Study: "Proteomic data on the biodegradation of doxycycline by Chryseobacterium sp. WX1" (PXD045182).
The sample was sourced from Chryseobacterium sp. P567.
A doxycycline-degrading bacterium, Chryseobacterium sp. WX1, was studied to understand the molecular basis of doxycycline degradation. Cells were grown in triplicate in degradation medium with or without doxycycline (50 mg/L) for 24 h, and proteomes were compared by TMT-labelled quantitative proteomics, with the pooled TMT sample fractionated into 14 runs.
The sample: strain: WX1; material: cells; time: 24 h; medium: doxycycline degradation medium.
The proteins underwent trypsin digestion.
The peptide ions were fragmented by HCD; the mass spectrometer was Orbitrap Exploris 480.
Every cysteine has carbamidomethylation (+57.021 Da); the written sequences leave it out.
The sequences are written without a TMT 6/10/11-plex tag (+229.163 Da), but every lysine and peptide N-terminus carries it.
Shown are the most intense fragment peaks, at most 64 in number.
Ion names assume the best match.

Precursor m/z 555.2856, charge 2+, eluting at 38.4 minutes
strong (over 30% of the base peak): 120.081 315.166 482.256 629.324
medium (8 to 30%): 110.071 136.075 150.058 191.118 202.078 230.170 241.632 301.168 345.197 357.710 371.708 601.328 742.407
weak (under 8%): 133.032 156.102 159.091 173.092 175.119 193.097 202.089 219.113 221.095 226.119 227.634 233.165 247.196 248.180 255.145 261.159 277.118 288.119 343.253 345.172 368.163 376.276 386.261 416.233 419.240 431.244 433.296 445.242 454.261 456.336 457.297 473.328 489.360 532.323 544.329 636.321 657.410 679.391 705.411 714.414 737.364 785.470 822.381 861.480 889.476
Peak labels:
  150.058 y1 +M
  221.095 y2 +A
  368.163 y3 +F
  345.197 b1 +D
  482.256 b2 +H
  629.324 b3 +F
  742.407 b4 +I
  371.708 b4²⁺
  889.476 b5 +F
  445.242 b5²⁺
  454.261 a2
  601.328 a3
  714.414 a4
  861.480 a5
  191.118 int. FA-CO
  219.113 int. FA
  233.165 int. FI-CO
  261.159 int. FI
  110.071 H immonium
  120.081 F immonium
  230.170 whole tag
Peptide candidates:
1) DHFIFAM (very high, 98%)
Elemental formula: C50[13C]4H77N10[15N]O12S
Theoretical neutral mass: 1108.5578 Da
Precursor mass error: -1.1 ppm
Observed mass: 1108.557 Da
Residues whose order the peaks leave open: none